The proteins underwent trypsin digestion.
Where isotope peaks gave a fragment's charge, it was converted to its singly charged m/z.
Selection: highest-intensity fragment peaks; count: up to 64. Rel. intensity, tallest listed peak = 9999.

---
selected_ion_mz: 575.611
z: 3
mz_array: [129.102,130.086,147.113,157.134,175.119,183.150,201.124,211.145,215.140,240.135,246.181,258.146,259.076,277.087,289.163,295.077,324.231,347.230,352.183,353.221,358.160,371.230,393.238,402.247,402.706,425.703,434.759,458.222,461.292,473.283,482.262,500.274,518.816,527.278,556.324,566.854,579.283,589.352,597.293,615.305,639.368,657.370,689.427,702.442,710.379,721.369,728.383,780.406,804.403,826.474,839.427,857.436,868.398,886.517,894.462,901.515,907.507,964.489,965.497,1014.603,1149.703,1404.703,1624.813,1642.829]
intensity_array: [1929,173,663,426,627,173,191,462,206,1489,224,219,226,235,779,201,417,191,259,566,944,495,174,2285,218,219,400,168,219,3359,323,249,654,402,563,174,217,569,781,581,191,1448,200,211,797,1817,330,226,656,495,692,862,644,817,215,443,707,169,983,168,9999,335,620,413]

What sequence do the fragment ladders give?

Precursor record: m/z 575.611 | charge 3+ | neutral mass 1723.811 Da.

y series | from C-terminus | start H2O + H+ (19.018):
y1 175.119: +156.101 = R
y2 289.163: +114.044 = N
y3 402.247: +113.084 = L/I
y4 473.283: +71.036 = A
y6 721.369: +248.086 = perhaps M(+15.99) + T (order unknown)
y7 868.398: +147.029 = M(+15.99)
MH+ - last y ion: 856.42 = a gap (residues unknown)

From the N-terminus, the b series, with one proton (1.007) as its origin:
b2 258.146: +257.139 = perhaps E + K, or R + T (order unknown)
b3 371.230: +113.084 = L/I
b4 500.274: +129.044 = E
b5 615.305: +115.031 = D
b6 728.383: +113.078 = L/I
b7 857.436: +129.053 = E

Combined: [257.139]LEDLEM[Oxidation][248.086]ALNR. These steps give only the mass of each gap. L = Leu or Ile.

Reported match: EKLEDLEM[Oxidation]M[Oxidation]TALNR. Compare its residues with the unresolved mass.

EK weighs 257.138, for the gap of 257.139.
M[Oxidation]T weighs 248.083, for the gap of 248.086.
Calculated mass 1723.812 Da; observed 1723.811 Da.

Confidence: high
Annotated peaks: y1 175.12, b2-H2O 240.14, b2 258.15, y2 289.16, y6-H2O 2+ 352.18, b3-H2O 353.22, int(LED) 358.16, b3 371.23, y3 402.25, y7-H2O 2+ 425.70, y4 473.28, b4-H2O 482.26, b4 500.27, y5-H2O 556.32, b5-H2O 597.29, b5 615.31, y6-CH4SO 657.37, b6-H2O 710.38, y6 721.37, b6 728.38, y7-CH4SO 804.40, b7-H2O 839.43, b7 857.44, y7 868.40